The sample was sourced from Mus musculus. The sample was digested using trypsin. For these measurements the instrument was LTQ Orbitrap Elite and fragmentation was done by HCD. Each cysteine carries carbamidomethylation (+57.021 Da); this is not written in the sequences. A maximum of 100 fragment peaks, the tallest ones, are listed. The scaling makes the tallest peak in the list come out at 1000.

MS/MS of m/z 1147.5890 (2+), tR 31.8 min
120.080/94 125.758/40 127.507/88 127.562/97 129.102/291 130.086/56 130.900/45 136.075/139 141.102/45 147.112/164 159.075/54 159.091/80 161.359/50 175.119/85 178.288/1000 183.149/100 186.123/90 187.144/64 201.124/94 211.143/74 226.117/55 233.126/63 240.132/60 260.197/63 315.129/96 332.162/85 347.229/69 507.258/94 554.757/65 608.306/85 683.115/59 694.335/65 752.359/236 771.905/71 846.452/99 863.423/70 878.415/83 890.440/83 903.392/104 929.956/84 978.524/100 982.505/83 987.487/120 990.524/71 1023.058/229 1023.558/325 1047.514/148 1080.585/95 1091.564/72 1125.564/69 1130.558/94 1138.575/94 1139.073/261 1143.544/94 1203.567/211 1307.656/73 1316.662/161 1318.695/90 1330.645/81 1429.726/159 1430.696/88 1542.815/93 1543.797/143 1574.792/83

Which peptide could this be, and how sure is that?
- TVMVGDRLDTDILLGSTCSLK	confident

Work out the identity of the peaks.
129.10 y_1-H2O | 130.09 y_1-NH3 | 147.11 y_1 | 201.12 b_2 | 260.20 y_2 | 332.16 b_3 | 347.23 y_3 | 507.26 y_4 | 608.31 y_5 | 752.36 y_7 | 771.91 b_14++ | 846.45 y_15++ | 978.52 y_9 | 987.49 b_9 | 1047.51 y_19++ | 1138.58 p-H2O++ | 1139.07 p-NH3++ | 1203.57 b_11 | 1316.66 b_12 | 1429.73 b_13 | 1542.82 b_14

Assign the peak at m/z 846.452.
The m/z 846.452 peak is y_15++, meaning the last 15 residues (RLDTDILLGSTCSLK), charge 2+.

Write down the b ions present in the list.
b2, b3, b9, b11, b12, b13 and b14.